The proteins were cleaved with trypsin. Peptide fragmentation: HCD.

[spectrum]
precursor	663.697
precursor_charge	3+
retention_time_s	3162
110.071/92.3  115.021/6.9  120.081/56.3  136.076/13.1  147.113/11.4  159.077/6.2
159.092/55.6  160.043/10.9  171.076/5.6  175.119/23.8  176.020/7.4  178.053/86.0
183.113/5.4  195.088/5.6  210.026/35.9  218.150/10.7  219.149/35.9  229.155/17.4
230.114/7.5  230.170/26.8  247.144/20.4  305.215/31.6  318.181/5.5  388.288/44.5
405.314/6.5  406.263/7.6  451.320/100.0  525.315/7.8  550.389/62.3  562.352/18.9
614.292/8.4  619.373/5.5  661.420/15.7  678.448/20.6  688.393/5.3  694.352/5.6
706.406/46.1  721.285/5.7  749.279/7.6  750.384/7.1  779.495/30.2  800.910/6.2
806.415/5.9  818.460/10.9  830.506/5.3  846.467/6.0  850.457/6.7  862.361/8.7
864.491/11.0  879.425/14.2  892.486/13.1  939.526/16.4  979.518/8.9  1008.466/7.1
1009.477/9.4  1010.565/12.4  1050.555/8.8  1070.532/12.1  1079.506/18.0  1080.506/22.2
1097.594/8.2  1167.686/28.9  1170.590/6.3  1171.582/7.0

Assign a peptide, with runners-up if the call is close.
GSEK[+304.2071]WSAC[+57.0215]TQVK[+304.2071]
Est. probability: 99%

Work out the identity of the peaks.
451.320 y1
550.389 y2
678.448 y3
779.495 y4
939.526 y5
1010.565 y6
1097.594 y7
706.406 b4
892.486 b5
979.518 b6
1050.555 b7
661.420 y3-NH3
688.393 b4-H2O
864.491 a5
159.092 imm. W
305.215 cleaved tag

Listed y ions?
y1, y2, y3, y4, y5, y6 and y7.

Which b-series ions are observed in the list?
b4, b5, b6 and b7.